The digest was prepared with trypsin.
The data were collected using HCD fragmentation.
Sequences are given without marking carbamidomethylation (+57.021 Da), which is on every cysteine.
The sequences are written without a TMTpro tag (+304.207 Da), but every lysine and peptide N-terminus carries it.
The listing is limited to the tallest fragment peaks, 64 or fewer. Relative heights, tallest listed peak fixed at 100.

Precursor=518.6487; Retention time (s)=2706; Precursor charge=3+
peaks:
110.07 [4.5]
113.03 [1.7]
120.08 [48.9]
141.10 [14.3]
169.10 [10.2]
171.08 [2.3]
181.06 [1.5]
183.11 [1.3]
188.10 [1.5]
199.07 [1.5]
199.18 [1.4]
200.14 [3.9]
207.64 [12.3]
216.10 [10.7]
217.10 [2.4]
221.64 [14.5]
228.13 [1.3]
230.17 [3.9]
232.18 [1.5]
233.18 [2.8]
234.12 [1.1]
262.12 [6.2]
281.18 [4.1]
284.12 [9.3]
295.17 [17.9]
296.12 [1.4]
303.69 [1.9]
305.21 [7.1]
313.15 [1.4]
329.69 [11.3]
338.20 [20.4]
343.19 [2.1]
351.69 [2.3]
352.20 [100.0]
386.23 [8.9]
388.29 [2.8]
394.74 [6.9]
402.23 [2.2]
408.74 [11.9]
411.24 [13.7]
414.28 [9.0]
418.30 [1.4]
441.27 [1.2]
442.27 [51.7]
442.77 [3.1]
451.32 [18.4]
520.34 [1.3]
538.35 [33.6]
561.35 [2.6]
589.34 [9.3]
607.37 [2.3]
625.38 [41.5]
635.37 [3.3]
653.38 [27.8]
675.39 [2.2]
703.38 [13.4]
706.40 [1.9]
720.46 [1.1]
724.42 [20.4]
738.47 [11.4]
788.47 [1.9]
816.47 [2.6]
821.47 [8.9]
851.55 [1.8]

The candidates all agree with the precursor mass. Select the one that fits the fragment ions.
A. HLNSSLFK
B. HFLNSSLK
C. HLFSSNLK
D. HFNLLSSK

HFNLLSSK, option D.

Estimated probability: 0.99
What each peak is: imm H 110.07, imm F 120.08, NL-CO internal 200.14, b(1)++ 221.64, NL internal 228.13, FN-CO internal 234.12, FN internal 262.12, b(2)++ 295.17, intact tag 305.21, b(3)-H2O++ 343.19, b(3)++ 352.20, b(4)++ 408.74, a(1) 414.28, b(1) 442.27, y(1) 451.32, y(2)-H2O 520.34, y(2) 538.35, a(2) 561.35, b(2) 589.34, y(3)-H2O 607.37, y(3) 625.38, a(3) 675.39, b(3) 703.38, y(4)-H2O 720.46, y(4) 738.47, a(4) 788.47, b(4) 816.47, y(5) 851.55